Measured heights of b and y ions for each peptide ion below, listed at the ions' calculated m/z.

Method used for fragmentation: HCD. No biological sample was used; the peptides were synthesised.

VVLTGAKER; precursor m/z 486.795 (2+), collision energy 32
175.119 251 y1
199.144 598 b2
280.661 81 y5++
312.228 91 b3
331.185 277 y6++
387.727 568 y7++
413.276 27 b4
432.257 48 y3
437.261 228 y8++
503.294 66 y4
560.315 454 y5
661.363 708 y6
774.447 999 y7
873.515 71 y8

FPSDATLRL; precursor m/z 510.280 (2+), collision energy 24
132.102 10 y1
245.128 145 b2
288.203 11 y2
332.160 31 b3
388.219 18 y7++
401.287 20 y3
436.745 999 y8++
444.732 57 b8++
447.187 38 b4
502.335 54 y4
518.225 21 b5
573.372 78 y5
619.272 4 b6
688.399 76 y6
732.356 4 b7
775.431 405 y7
872.484 101 y8

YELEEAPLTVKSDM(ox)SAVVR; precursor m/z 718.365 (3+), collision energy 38
175.119 196 y1
274.187 50 y2
293.113 999 b2
373.256 29 y3
406.197 87 b3
444.293 61 y4
504.761 117 y9++
531.325 81 y5
554.295 41 y10++
604.819 99 y11++
661.361 45 y12++
709.887 220 y13++
735.320 13 b6
745.406 58 y14++
793.387 59 y7
809.927 30 y15++
874.448 17 y16++
880.419 331 y8
930.990 17 y17++
1008.514 285 y9
1107.583 97 y10
1208.630 112 y11
1321.714 20 y12
1418.767 56 y13

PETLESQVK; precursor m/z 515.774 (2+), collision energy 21
147.113 199 y1
227.103 781 b2
246.181 68 y2
328.150 196 b3
441.234 106 b4
461.272 125 y4
570.277 150 b5
590.314 239 y5
703.398 183 y6
804.446 999 y7
933.489 273 y8

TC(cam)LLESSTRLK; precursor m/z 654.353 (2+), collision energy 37
147.113 83 y1
260.197 17 y2
262.086 999 b2
375.170 388 b3
416.298 37 y3
488.254 16 b4
517.346 57 y4
523.814 16 y9++
603.829 11 y10++
604.378 126 y5
691.410 572 y6
820.452 757 y7
933.536 768 y8
1046.620 546 y9
1048.509 15 b9
1206.651 18 y10

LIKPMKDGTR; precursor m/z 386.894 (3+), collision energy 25
175.119 135 y1
227.175 70 b2
333.188 169 y3
402.705 517 y7++
448.215 237 y4
466.753 999 y8++
523.295 267 y9++
576.310 83 y5
707.350 78 y6
804.403 380 y7

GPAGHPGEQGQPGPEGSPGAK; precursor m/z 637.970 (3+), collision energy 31
147.113 30 y1
155.081 115 b2
226.119 70 b3
283.140 27 b4
352.162 27 b8++
371.690 269 y8++
372.224 64 y4
400.201 48 y9++
416.191 81 b9++
420.199 133 b5
444.702 80 b10++
448.727 999 y10++
508.731 171 b11++
516.278 89 y6
557.257 31 b12++
574.273 45 b7
585.768 50 b13++
645.320 55 y7
703.316 60 b8
742.373 301 y8
799.394 205 y9
831.374 104 b9
879.414 42 y19++
888.396 116 b10
896.447 768 y10
1016.454 472 b11
1170.529 41 b13

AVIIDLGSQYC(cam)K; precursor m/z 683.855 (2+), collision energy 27
147.113 79 y1
171.113 513 b2
284.197 762 b3
307.143 139 y2
397.281 96 b4
428.205 16 y7++
470.207 136 y3
485.719 4 y8++
512.308 230 b5
542.261 41 y9++
598.265 54 y4
598.803 64 y10++
625.392 49 b6
682.413 23 b7
685.297 179 y5
742.319 711 y6
769.445 12 b8
855.403 390 y7
897.504 7 b9
970.430 999 y8
1060.567 14 b10
1083.514 627 y9
1196.598 254 y10
1220.598 5 b11